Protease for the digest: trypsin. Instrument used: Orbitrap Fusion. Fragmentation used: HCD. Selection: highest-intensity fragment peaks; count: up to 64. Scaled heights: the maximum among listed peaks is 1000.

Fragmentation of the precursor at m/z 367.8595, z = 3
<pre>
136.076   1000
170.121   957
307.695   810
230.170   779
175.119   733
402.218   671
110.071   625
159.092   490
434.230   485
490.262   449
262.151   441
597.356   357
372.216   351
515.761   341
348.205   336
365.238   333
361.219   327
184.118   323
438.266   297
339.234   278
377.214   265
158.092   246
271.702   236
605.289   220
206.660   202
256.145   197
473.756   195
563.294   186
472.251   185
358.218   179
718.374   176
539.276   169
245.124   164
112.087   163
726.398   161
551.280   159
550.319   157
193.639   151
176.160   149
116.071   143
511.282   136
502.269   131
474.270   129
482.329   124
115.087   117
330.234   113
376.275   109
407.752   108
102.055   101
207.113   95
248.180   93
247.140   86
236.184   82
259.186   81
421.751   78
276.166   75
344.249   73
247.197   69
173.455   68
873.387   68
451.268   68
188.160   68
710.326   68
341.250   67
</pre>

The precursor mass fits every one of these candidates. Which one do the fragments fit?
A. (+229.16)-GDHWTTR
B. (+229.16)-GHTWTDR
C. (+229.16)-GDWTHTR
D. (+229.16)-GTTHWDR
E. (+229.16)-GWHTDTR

Chosen: A ((+229.16)-GDHWTTR).

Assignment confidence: high
Peak labels:
mz,ion
175.119,y1
276.166,y2
377.214,y3
563.294,y4
402.218,b2
539.276,b3
158.092,y1-NH3
511.282,a3
110.071,imm(H)
112.087,imm(R-NH3)
159.092,imm(W)
230.170,tag ion
Another precursor seems to contribute: (+229.16)-RLDEVSR/3 at m/z 368.55, with y2 262.151, y3 361.219, y4 490.262, y5 605.289, y6 718.374